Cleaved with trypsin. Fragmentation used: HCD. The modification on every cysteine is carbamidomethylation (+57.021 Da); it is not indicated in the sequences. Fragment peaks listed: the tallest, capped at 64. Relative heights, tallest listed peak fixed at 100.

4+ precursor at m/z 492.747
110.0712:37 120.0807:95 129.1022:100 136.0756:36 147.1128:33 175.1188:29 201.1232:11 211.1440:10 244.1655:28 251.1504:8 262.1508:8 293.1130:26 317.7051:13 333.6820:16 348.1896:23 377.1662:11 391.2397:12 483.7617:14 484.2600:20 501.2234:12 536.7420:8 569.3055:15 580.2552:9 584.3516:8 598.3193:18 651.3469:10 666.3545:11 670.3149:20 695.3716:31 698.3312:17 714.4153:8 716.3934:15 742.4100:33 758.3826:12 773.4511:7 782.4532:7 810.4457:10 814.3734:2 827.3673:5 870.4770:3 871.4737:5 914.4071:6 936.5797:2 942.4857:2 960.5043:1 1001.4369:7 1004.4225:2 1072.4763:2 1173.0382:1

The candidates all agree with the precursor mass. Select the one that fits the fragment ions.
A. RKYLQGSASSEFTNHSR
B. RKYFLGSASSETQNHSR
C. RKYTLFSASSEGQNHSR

C
Compare the matched b and y ions: 2 for A, 2 for B and 10 for C.

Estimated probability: 99%
Fragment assignments:
110.07  immonium H
120.08  immonium F
136.08  immonium Y
175.12  y1
262.15  y2
348.19  int. LFS
501.22  y9++
536.74  y10++
580.26  y11++
698.33  y6
827.37  y7
914.41  y8
1001.44  y9
1072.48  y10